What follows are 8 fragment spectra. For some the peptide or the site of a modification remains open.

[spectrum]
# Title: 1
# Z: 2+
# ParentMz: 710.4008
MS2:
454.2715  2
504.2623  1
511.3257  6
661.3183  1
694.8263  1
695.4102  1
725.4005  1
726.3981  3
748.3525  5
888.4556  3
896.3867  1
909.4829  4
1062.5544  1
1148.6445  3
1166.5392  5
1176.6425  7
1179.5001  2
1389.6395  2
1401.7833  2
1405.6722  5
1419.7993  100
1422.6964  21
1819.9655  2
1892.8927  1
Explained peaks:
| m/z | ion |
|---|---|
| 511.3257 | y_5 |
| 695.4102 | y_7 |
| 725.4005 | b_7 |
| 909.4829 | b_9 |
| 1176.6425 | b_12 |
| 1148.6445 | y_12-H2O |
| 1419.7993 | precursor |
Assignment: RPSLPSSPSPGLPK - strong, 90%

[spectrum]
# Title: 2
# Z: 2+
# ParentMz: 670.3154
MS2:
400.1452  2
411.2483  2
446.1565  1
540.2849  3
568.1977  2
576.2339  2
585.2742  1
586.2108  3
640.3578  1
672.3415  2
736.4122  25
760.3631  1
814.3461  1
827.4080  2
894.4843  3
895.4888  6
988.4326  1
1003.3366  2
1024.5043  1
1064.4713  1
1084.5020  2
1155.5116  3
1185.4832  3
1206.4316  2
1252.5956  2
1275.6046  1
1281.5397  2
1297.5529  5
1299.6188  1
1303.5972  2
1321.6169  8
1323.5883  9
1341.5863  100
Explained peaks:
| m/z | ion |
|---|---|
| 411.2483 | y_3 |
| 736.4122 | y_6 |
| 894.4843 | y_8 |
| 1252.5956 | y_12 |
| 446.1565 | b_5 |
| 586.2108 | b_7-H2O |
Assignment: SGDGEGTPVEHVR - strong, 90%

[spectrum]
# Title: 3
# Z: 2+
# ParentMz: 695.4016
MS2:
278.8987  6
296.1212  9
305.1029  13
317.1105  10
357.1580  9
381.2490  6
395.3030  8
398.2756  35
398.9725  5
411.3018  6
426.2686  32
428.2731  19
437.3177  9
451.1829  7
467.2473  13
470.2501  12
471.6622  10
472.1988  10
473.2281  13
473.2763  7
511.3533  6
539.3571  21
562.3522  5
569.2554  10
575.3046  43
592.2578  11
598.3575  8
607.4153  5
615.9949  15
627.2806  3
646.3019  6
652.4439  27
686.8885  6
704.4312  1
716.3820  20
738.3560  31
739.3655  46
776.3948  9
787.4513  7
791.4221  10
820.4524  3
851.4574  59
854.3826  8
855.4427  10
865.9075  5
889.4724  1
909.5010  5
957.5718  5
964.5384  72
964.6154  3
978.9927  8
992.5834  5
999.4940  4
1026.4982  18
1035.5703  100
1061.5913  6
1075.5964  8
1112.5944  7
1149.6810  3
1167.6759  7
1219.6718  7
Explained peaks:
| m/z | ion |
|---|---|
| 738.3560 | y_6 |
| 851.4574 | y_7 |
| 964.5384 | y_8 |
| 1061.5913 | y_9 |
| 426.2686 | b_4 |
| 539.3571 | b_5 |
| 652.4439 | b_6 |
| 686.8885 | precursor-NH3^2 |
Assignment: LKSPLITSPMFR - strong, 90%

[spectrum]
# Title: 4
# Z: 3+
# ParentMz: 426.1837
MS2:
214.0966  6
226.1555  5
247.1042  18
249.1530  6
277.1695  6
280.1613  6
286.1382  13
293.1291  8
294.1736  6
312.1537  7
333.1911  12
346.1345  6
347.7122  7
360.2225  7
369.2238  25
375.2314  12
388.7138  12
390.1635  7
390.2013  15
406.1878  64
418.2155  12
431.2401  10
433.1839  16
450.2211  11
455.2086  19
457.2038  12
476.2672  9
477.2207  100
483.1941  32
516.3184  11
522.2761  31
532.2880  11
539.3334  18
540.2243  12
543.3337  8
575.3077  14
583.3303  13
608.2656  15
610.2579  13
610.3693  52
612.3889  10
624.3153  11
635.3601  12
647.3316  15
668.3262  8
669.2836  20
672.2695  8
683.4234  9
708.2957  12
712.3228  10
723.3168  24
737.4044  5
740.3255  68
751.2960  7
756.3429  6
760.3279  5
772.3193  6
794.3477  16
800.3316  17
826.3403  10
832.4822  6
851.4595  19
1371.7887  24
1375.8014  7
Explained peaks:
| m/z | ion |
|---|---|
| 406.1878 | y_3 |
| 477.2207 | y_4 |
| 608.2656 | y_5 |
| 794.3477 | y_6 |
| 346.1345 | b_3 |
| 483.1941 | b_4 |
| 669.2836 | b_5 |
| 800.3316 | b_6 |
| 247.1042 | a_2 |
Assignment: [Gln->pyro-Glu]-QYAHWMAAC[Carbamidomethyl]R - very strong, 99%

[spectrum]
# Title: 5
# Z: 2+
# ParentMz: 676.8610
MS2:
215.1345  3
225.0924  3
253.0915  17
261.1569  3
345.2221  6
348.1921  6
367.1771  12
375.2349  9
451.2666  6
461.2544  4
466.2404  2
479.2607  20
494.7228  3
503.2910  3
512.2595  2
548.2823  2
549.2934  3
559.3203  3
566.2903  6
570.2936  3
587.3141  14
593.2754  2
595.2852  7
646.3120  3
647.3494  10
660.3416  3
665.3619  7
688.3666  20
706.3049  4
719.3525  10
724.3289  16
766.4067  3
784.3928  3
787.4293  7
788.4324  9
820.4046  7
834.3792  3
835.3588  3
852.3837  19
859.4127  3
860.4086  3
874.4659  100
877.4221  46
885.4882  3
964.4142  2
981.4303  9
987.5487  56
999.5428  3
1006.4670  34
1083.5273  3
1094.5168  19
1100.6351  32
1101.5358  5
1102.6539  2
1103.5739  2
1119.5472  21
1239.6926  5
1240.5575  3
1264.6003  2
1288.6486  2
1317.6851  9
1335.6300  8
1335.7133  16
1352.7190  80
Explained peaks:
| m/z | ion |
|---|---|
| 375.2349 | y_3 |
| 587.3141 | y_5 |
| 688.3666 | y_6 |
| 787.4293 | y_7 |
| 874.4659 | y_8 |
| 987.5487 | y_9 |
| 1100.6351 | y_10 |
| 253.0915 | b_2 |
| 479.2607 | b_4 |
| 566.2903 | b_5 |
| 665.3619 | b_6 |
| 766.4067 | b_7 |
| 570.2936 | y_5-NH3 |
| 461.2544 | b_4-H2O |
| 548.2823 | b_5-H2O |
| 647.3494 | b_6-H2O |
| 451.2666 | a_4 |
| 1352.7190 | precursor |
Assignment: DHLISVTPDSIR - very strong, 99%

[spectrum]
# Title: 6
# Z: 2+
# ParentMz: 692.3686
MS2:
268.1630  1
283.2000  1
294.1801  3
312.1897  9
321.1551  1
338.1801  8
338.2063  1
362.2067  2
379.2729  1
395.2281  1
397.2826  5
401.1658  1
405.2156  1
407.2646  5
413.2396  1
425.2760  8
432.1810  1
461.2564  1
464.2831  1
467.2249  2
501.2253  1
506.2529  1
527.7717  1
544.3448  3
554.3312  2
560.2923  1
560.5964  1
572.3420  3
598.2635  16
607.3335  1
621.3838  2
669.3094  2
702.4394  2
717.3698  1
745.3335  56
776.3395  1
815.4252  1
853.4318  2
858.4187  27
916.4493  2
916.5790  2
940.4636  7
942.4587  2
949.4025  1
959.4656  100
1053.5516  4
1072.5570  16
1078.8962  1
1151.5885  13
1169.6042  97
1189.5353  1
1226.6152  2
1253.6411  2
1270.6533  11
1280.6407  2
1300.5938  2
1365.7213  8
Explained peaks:
| m/z | ion |
|---|---|
| 338.1801 | y_2 |
| 467.2249 | y_3 |
| 598.2635 | y_4 |
| 745.3335 | y_5 |
| 858.4187 | y_6 |
| 959.4656 | y_7 |
| 1072.5570 | y_8 |
| 1169.6042 | y_9 |
| 1270.6533 | y_10 |
| 312.1897 | b_3 |
| 425.2760 | b_4 |
| 321.1551 | y_2-NH3 |
| 527.7717 | y_8-H2O^2 |
| 1151.5885 | y_9-H2O |
| 294.1801 | b_3-H2O |
| 407.2646 | b_4-H2O |
| 397.2826 | a_4 |
| 362.2067 | internal TIF |
| 413.2396 | internal TPIT |
| 572.3420 | internal PITIF |
Assignment: LTPITIFMEYR - very strong, 99%

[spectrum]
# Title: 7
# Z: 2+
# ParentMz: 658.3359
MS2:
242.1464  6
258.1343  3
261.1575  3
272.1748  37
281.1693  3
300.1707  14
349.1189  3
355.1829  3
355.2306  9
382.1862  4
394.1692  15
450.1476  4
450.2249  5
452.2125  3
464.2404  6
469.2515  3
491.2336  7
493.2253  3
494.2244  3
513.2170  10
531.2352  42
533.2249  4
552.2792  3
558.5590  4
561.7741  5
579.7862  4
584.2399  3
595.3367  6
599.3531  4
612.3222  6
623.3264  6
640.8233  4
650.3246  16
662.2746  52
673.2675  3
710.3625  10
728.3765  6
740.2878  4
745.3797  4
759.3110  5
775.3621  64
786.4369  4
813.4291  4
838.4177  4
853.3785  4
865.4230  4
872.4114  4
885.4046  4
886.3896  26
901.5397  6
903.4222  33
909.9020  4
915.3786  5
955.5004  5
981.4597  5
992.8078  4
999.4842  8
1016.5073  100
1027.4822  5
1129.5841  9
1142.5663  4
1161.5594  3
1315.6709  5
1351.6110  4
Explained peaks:
| m/z | ion |
|---|---|
| 531.2352 | y_4 |
| 662.2746 | y_5 |
| 775.3621 | y_6 |
| 903.4222 | y_7 |
| 452.2125 | y_7^2 |
| 1016.5073 | y_8 |
| 1129.5841 | y_9 |
| 300.1707 | b_2 |
| 885.4046 | y_7-H2O |
| 886.3896 | y_7-NH3 |
| 999.4842 | y_8-NH3 |
| 272.1748 | a_2 |
| 1315.6709 | precursor |
Assignment: WILQLMHSC[Carbamidomethyl]K - very strong, 99%

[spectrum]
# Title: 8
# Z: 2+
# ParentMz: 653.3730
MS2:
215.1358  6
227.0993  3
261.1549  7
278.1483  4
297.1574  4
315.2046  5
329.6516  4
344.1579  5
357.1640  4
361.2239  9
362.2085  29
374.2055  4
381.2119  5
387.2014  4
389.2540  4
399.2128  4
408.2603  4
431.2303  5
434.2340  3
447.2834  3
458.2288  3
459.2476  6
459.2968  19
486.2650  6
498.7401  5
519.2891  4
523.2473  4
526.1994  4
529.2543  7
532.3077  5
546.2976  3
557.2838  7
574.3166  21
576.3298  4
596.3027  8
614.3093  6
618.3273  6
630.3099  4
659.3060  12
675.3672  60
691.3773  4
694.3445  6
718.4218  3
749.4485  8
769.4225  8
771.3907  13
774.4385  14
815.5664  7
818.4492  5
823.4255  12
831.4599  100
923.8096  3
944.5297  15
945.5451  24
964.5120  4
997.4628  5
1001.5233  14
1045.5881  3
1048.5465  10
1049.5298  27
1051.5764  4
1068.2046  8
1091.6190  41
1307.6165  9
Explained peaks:
| m/z | ion |
|---|---|
| 261.1549 | y_2 |
| 362.2085 | y_3 |
| 1091.6190 | y_9 |
| 546.2976 | y_9^2 |
| 215.1358 | b_2 |
| 831.4599 | b_7 |
| 944.5297 | b_8 |
| 1045.5881 | b_9 |
Assignment: LTVELFQITNK - weak, 60%

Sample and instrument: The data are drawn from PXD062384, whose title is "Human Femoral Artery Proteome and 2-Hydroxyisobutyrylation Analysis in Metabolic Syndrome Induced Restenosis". Organism(s): Homo sapiens. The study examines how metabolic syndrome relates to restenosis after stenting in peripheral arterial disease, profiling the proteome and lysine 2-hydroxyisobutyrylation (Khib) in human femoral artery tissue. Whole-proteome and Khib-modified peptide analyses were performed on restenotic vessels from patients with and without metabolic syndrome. Tissue ground in liquid nitrogen, lysed in Triton X-100 buffer with protease inhibitors, acetone precipitated, trypsin digested, reduced and alkylated, desalted on Strata X SPE; Khib peptide enrichment for the modification analysis; timsTOF Pro LC-MS/MS. Proteins were digested with trypsin. The instrument was timsTOF Pro. Fragment m/z values are singly charged equivalents where a charge could be assigned, and as recorded otherwise.